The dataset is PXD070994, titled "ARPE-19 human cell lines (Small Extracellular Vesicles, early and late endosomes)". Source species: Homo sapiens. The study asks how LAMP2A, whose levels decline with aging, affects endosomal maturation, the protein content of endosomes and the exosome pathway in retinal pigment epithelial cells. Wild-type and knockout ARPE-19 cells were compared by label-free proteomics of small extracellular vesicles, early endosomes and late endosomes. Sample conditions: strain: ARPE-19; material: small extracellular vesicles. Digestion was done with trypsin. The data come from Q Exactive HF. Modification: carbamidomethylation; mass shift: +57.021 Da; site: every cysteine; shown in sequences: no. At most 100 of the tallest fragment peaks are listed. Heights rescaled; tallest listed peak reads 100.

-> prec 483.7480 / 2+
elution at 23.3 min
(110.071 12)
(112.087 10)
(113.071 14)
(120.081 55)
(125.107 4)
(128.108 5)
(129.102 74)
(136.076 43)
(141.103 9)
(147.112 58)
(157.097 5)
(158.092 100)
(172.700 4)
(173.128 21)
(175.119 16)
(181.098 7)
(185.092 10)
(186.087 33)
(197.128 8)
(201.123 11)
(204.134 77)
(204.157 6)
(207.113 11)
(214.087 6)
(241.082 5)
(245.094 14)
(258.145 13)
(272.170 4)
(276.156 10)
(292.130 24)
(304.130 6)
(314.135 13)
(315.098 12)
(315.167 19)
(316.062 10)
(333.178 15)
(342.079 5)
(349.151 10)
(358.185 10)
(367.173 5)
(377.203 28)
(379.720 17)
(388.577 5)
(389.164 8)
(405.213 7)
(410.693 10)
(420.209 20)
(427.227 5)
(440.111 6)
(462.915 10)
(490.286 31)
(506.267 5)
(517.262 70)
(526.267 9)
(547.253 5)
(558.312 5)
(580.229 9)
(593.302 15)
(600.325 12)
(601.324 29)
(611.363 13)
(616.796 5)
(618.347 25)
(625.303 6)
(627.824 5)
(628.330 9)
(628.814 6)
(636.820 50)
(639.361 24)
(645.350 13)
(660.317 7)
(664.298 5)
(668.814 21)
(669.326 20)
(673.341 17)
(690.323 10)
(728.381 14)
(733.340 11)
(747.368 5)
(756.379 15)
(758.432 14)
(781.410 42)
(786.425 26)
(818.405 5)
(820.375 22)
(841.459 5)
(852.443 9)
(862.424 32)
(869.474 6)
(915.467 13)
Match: NAYQLTEK - 99%
Modified residues: none
Formula: C42H67N11O15
Calculated monoisotopic mass: 965.4818 Da
Precursor error: -0.4 ppm
Explained intensity: 35%
Cleavages seen: 7 of 7
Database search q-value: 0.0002
Protein: Centrosomal protein of 55 kDa (CEP55, Q53EZ4)
Position in protein: 73-80
Species: Homo sapiens
Ion assignments: a2 158.092 | y1-H2O 129.102 | y1 147.112 | imm(Y) 136.076 | y6 781.410 | b2 186.087 | y4 490.286 | y5-NH3 601.324 | y3 377.203 | y5 618.347 | b7 820.375 | y2-H2O 258.145 | y2 276.156 | b3 349.151 | y7 852.443 | internal-YQL 405.213
Probably mixed in: ISNRPAFM(+15.99)PSEGK (3+), giving b2 201.123 | y2 204.134 | b3 315.167 | y3 333.178 | y4 420.209 | y5 517.262 | b6 639.361 | y6 664.298 | b7 786.425